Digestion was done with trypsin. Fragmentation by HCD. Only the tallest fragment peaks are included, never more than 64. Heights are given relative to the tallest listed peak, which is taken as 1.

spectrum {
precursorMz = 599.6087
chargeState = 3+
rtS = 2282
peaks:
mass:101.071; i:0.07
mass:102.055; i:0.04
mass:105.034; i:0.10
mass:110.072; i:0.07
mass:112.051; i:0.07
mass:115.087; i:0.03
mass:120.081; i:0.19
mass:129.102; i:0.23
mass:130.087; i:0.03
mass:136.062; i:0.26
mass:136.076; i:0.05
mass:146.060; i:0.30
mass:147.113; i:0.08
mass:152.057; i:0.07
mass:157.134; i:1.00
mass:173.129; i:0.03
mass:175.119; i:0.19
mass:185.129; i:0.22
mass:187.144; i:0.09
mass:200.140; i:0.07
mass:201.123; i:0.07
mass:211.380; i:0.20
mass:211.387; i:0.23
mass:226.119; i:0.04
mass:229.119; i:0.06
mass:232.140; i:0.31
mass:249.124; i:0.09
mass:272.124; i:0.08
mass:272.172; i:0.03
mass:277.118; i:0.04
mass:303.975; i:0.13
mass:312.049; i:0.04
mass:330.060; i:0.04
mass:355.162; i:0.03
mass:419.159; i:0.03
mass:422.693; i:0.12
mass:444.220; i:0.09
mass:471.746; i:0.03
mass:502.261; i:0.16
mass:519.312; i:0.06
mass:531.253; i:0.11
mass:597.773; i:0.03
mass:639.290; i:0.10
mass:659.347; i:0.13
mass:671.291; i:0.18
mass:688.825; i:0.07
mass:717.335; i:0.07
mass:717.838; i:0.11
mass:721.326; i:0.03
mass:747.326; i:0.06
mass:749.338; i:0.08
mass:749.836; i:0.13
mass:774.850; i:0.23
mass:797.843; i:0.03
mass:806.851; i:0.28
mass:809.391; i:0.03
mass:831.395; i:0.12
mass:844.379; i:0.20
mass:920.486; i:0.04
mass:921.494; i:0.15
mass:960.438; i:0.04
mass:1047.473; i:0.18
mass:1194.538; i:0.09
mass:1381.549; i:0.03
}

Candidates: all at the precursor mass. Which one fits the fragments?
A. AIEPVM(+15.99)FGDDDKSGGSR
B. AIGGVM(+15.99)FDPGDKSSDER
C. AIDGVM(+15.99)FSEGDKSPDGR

AIDGVM(+15.99)FSEGDKSPDGR, labeled C.

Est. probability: 99%
Fragment annotation: y1 (175.119), y2 (232.140), y4 (444.220), y5 (531.253), y6 (659.347), y8 (831.395), y9 (960.438), y10 (1047.473), y11 (1194.538), y11++ (597.773), y12++ (671.291), y14++ (749.338), y15++ (806.851), b2 (185.129), y12-CH4SO++ (639.290), y14-CH4SO++ (717.335), y15-CH4SO++ (774.850), y15-H2O++ (797.843), a2 (157.134), internal ID-CO (201.123), internal ID (229.119), internal DGV (272.124), internal DGVM(+15.99) (419.159), imm E (102.055), imm F (120.081), y14-CH4SO++ 13C (717.838), y14++ 13C (749.836)